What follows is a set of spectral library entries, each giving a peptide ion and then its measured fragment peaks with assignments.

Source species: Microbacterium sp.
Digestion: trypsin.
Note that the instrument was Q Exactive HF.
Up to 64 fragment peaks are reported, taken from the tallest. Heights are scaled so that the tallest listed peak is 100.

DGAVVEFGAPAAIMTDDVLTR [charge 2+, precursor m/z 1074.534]
173.06 6 <b2>
175.12 5 <y1>
228.13 5 <internal-GAV>
244.09 34 <b3>
302.48 6
315.17 6 <a4>
327.20 5 <internal-GAVV>
343.16 35 <b4>
442.23 5 <b5>
472.20 4
488.32 7 <y4>
603.35 7 <y5>
950.46 15 <y8>
1063.53 5 <y9>
1302.67 100 <y12>
1373.72 8 <y13>
1430.73 40 <y14>
1577.79 20 <y15>
1706.82 19 <y16>
Confidence: 0.99